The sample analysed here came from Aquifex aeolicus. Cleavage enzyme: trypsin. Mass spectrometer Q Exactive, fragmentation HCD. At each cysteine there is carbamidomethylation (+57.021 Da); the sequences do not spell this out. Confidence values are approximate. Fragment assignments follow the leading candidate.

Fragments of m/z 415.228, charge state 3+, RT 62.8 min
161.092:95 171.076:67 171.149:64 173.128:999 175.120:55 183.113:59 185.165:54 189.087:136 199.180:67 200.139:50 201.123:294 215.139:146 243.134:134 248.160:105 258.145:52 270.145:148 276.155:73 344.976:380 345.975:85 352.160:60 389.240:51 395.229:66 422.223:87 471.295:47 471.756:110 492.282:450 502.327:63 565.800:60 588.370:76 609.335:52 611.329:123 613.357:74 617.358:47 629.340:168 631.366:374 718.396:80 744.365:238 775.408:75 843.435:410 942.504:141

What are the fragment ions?
248.160 (y2 +TK), 395.229 (y3 +F), 492.282 (y4 +P), 629.340 (y5 +H), 744.365 (y6 +D), 843.435 (y7 +V), 422.223 (y7++), 942.504 (y8 +V), 471.756 (y8++), 565.800 (y10++ +ST), 201.123 (b2 +IS), 611.329 (y5-H2O), 183.113 (b2-H2O), 173.128 (a2), 161.092 (int. ST-CO), 171.076 (int. ST-H2O), 189.087 (int. ST), 352.160 (int. VDH)

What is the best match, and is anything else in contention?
{"ISTVVDHPFTK": "near certain"}

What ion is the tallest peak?
The ion a2 gives the peak at m/z 173.128; it corresponds to the first 2 residues (IS), charge 1+, minus CO.

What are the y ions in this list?
y2, y3, y4, y5, y6, y7, y8 and y10.

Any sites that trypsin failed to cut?
None present.